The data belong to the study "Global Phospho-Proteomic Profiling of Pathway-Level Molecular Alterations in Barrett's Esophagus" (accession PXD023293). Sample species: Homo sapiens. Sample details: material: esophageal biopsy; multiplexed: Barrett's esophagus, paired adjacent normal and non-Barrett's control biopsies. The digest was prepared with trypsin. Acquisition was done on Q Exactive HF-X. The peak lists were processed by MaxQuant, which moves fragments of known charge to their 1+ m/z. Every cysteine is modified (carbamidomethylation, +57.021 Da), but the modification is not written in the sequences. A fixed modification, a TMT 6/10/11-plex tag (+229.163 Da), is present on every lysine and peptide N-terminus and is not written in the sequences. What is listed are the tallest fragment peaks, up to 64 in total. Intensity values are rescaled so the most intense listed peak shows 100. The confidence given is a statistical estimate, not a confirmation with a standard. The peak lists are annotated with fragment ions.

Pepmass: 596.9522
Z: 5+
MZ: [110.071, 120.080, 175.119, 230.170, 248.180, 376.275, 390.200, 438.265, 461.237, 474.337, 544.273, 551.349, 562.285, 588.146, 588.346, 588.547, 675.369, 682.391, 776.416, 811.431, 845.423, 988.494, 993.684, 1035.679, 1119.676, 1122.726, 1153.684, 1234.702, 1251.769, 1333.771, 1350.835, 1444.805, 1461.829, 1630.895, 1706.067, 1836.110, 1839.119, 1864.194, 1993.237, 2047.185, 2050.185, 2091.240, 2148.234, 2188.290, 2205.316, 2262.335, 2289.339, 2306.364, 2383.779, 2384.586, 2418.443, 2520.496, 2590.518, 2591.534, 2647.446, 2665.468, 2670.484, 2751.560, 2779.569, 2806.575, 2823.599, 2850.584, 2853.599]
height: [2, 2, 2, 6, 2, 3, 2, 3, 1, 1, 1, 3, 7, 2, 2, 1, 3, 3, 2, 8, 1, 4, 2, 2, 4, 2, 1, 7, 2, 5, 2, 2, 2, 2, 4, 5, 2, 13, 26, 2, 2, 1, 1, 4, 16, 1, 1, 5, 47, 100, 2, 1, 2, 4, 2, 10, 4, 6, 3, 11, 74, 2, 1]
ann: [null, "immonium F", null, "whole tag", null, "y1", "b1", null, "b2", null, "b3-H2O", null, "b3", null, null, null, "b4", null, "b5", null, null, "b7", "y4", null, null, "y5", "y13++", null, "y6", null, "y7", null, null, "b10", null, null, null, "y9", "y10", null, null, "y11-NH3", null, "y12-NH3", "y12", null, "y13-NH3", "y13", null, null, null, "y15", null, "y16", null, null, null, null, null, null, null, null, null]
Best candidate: CATITPDEKRVEEFKLK
How sure: almost certain
Other candidates: none
Modifications: only the fixed ones
Molecular formula: C122[13C]16H230N28[15N]4O37S
Monoisotopic mass: 2979.7239 Da
Explained intensity: 26%
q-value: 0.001
Organism: Homo sapiens
Precursor neutral mass: 2979.725 Da
Residues the ladder does not order: P6-D7, K9-R10, F14-L16